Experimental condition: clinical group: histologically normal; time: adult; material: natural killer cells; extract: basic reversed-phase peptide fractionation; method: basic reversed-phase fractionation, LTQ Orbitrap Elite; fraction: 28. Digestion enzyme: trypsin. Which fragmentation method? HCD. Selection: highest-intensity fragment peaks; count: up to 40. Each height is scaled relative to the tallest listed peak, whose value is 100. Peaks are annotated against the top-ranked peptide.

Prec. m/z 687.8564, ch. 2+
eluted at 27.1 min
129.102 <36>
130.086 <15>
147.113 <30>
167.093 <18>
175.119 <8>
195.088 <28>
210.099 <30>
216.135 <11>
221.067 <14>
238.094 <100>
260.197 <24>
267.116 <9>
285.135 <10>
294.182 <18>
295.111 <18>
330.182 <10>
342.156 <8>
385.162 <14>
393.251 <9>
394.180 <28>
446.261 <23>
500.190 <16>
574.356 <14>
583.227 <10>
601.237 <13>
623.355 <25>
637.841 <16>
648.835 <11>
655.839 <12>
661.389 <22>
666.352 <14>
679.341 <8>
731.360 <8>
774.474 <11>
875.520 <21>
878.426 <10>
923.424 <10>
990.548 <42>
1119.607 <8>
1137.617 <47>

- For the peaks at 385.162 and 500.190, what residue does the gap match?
  That is a gap of 115.028, so it matches aspartate (D) (residue mass 115.027).

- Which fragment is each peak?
  129.102: y1-18; 130.086: y1-17; 147.113: y1; 210.099: a2; 216.135: int(SK); 238.094: b2; 260.197: y2; 285.135: int(HF); 385.162: b3; 446.261: y4; 500.190: b4; 574.356: y5; 583.227: b5-18; 601.237: b5; 637.841: y11^2; 661.389: y6; 679.341: p-17^2; 774.474: y7; 875.520: y8; 990.548: y9; 1119.607: y10-18; 1137.617: y10

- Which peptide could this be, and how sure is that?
  1. (carb)-GHFDTLSKGELK, probability 99%

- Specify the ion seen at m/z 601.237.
  m/z 601.237 corresponds to b5, i.e. the first 5 residues (GHFDT), charge 1+.

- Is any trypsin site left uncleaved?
  1, namely after K8.

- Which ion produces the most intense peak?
  The ion observed at m/z 238.094 is b2. It represents the first 2 residues (GH), charge 1+.

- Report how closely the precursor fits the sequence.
  The theoretical value, m/z 687.8542, yields a relative error of +3.1 ppm.